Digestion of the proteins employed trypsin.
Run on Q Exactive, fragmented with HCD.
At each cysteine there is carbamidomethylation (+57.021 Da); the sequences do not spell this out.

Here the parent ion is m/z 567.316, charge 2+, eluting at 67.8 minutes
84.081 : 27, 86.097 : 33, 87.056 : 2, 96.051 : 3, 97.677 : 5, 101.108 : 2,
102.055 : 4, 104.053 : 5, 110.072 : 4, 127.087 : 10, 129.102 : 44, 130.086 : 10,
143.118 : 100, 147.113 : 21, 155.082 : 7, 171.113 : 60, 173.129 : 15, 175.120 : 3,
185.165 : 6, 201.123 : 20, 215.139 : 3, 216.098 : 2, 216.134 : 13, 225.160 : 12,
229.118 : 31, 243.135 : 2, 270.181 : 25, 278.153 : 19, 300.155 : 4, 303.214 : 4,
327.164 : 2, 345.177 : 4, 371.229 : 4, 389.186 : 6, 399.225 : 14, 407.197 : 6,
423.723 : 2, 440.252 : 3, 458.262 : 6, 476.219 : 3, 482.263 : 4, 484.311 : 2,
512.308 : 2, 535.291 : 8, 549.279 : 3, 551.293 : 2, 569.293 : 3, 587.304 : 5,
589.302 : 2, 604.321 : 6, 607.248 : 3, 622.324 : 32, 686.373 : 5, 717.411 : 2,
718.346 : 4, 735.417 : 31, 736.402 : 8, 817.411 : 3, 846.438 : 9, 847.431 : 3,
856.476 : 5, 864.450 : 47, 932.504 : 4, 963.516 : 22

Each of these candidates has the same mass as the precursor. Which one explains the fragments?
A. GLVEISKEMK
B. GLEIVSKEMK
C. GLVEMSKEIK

Candidate A, GLVEISKEMK.

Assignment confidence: very strong
Fragment annotation: 84.081: Imm-K-NH3, 86.097: Imm-L/I, 101.108: Imm-K, 102.055: Imm-E, 104.053: Imm-M, 129.102: y1-H2O, 130.086: y1-NH3, 143.118: a2, 147.113: y1, 171.113: b2, 173.129: internal IS-CO, 201.123: internal IS, 215.139: internal EI-CO, 216.134: internal SK, 229.118: internal VE, 243.135: internal EI, 270.181: b3, 278.153: y2, 327.164: internal SKE-H2O, 345.177: internal SKE, 371.229: a4, 389.186: y3-H2O, 399.225: b4, 407.197: y3, 423.723: y7-H2O++, 458.262: internal EISK, 476.219: internal SKEM, 482.263: y8++, 484.311: a5, 512.308: b5, 535.291: y4, 622.324: y5, 846.438: y7-H2O, 847.431: y7-NH3, 856.476: b8, 864.450: y7, 963.516: y8